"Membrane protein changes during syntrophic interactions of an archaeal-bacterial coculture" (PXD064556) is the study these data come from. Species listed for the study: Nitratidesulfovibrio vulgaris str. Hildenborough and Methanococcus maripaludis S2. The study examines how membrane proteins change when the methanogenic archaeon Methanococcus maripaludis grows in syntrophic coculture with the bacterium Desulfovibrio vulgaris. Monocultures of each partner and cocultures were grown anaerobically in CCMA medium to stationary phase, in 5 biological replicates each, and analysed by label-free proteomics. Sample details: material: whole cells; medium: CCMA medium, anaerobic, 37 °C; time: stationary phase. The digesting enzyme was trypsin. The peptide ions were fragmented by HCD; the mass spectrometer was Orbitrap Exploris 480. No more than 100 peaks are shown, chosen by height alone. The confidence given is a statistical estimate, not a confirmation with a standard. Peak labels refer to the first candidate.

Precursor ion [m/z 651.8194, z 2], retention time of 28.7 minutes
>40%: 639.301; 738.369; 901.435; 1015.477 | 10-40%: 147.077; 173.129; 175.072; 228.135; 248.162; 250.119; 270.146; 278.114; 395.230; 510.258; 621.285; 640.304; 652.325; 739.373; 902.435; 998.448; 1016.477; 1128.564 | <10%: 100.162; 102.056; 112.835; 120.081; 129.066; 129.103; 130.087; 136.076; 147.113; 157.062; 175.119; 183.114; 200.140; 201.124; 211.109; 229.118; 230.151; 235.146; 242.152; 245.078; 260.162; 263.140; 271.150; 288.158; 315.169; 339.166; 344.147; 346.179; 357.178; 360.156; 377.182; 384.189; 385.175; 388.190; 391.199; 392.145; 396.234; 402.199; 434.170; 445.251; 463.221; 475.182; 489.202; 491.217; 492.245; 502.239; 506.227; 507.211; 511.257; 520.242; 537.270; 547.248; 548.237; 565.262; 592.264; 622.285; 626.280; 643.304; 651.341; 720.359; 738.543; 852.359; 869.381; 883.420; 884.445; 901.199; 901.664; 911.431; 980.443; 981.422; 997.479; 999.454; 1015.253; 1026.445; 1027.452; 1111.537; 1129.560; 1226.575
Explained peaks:
m/z 147.113: y1+
m/z 248.162: y2+
m/z 395.230: y3+
m/z 510.258: y4+
m/z 639.301: y5+
m/z 738.369: y6+
m/z 901.435: y7+
m/z 1015.477: y8+
m/z 1128.564: y9+
m/z 175.072: b2+
m/z 288.158: b3+
m/z 402.199: b4+
m/z 565.262: b5+
m/z 129.103: y1-H2O+
m/z 130.087: y1-NH3+
m/z 230.151: y2-H2O+
m/z 492.245: y4-H2O+
m/z 621.285: y5-H2O+
m/z 720.359: y6-H2O+
m/z 883.420: y7-H2O+
m/z 998.448: y8-NH3+
m/z 1111.537: y9-NH3+
m/z 157.062: b2-H2O+
m/z 270.146: b3-H2O+
m/z 384.189: b4-H2O+
m/z 385.175: b4-NH3+
m/z 547.248: b5-H2O+
m/z 548.237: b5-NH3+
m/z 147.077: a2+
m/z 260.162: a3+
m/z 537.270: a5+
m/z 643.304: prec-NH3++
m/z 173.129: internal SI-CO
m/z 183.114: internal SI-H2O
m/z 200.140: internal IN-CO
m/z 201.124: internal SI
m/z 211.109: internal VE-H2O
m/z 228.135: internal IN
m/z 229.118: internal VE
m/z 235.146: internal YV-CO
m/z 245.078: internal ED
m/z 250.119: internal NY-CO
m/z 263.140: internal YV
m/z 278.114: internal NY
m/z 315.169: internal SIN
m/z 344.147: internal VED
m/z 377.182: internal NYV
m/z 391.199: internal INY
m/z 392.145: internal EDF
m/z 491.217: internal VEDF
m/z 506.227: internal NYVE
m/z 507.211: internal YVED
m/z 102.056: E immonium
m/z 120.081: F immonium
m/z 136.076: Y immonium
m/z 271.150: b3-H2O+ isotope
m/z 396.234: y3+ isotope
m/z 511.257: y4+ isotope
m/z 622.285: y5-H2O+ isotope
m/z 640.304: y5+ isotope
m/z 739.373: y6+ isotope
m/z 902.435: y7+ isotope
m/z 999.454: y8-NH3+ isotope
m/z 1016.477: y8+ isotope
m/z 1129.560: y9+ isotope
Suggested sequence: SSINYVEDFTK
Confidence in the match: almost certain
Calculated mass: 1301.6139 Da | Precursor mass error: +7.9 ppm | Intensity explained: 87% | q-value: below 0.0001 | Protein: Glycolate oxidase, subunit GlcD (glcD, Q726S9) | Protein's organism: Nitratidesulfovibrio vulgaris | Precursor neutral mass: 1301.624 Da | Order not shown by the fragments: none